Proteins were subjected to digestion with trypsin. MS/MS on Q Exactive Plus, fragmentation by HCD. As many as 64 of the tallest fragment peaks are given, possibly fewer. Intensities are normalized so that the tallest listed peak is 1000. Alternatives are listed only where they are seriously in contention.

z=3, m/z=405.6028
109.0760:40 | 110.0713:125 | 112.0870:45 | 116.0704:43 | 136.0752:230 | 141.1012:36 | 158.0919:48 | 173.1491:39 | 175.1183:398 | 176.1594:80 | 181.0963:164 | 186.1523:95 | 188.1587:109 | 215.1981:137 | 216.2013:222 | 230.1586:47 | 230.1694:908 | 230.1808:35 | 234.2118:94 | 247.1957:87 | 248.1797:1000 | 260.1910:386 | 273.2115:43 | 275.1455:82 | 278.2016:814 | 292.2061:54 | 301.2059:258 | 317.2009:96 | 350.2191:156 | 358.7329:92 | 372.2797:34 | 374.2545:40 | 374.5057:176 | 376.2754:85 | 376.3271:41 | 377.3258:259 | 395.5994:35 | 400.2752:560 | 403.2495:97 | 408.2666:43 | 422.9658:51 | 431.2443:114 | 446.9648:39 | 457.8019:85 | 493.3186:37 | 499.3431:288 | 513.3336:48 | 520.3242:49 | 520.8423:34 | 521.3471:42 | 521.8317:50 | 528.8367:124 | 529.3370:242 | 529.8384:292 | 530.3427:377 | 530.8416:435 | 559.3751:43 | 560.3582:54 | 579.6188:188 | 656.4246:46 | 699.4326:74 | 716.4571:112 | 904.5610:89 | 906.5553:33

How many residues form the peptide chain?
Its length is 7 residues.

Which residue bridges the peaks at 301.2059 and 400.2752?
The spacing comes out at 99.0693. That corresponds to valine (V), residue mass 99.0684.

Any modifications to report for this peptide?
Yes; a TMT 6/10/11-plex tag on the N-terminus and a TMT 6/10/11-plex tag on K6.

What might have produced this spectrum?
(+229.16)-AVVPSK(+229.16)R (90%)

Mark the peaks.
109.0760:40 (n/a) | 110.0713:125 (n/a) | 112.0870:45 (immonium R-NH3) | 116.0704:43 (n/a) | 136.0752:230 (n/a) | 141.1012:36 (n/a) | 158.0919:48 (y1-NH3) | 173.1491:39 (n/a) | 175.1183:398 (y1) | 176.1594:80 (n/a) | 181.0963:164 (n/a) | 186.1523:95 (n/a) | 188.1587:109 (n/a) | 215.1981:137 (n/a) | 216.2013:222 (n/a) | 230.1586:47 (n/a) | 230.1694:908 (cleaved tag) | 230.1808:35 (n/a) | 234.2118:94 (n/a) | 247.1957:87 (n/a) | 248.1797:1000 (n/a) | 260.1910:386 (n/a) | 273.2115:43 (a1) | 275.1455:82 (n/a) | 278.2016:814 (n/a) | 292.2061:54 (n/a) | 301.2059:258 (b1) | 317.2009:96 (n/a) | 350.2191:156 (y4-NH3²⁺) | 358.7329:92 (y4²⁺) | 372.2797:34 (a2) | 374.2545:40 (n/a) | 374.5057:176 (n/a) | 376.2754:85 (n/a) | 376.3271:41 (n/a) | 377.3258:259 (n/a) | 395.5994:35 (n/a) | 400.2752:560 (b2) | 403.2495:97 (n/a) | 408.2666:43 (y5²⁺) | 422.9658:51 (n/a) | 431.2443:114 (n/a) | 446.9648:39 (n/a) | 457.8019:85 (y6²⁺) | 493.3186:37 (n/a) | 499.3431:288 (b3) | 513.3336:48 (n/a) | 520.3242:49 (n/a) | 520.8423:34 (b6²⁺) | 521.3471:42 (b6²⁺ iso1) | 521.8317:50 (n/a) | 528.8367:124 (n/a) | 529.3370:242 (n/a) | 529.8384:292 (n/a) | 530.3427:377 (n/a) | 530.8416:435 (n/a) | 559.3751:43 (n/a) | 560.3582:54 (n/a) | 579.6188:188 (n/a) | 656.4246:46 (n/a) | 699.4326:74 (y4-NH3) | 716.4571:112 (y4) | 904.5610:89 (n/a) | 906.5553:33 (n/a)

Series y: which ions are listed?
y1, y4, y5 and y6.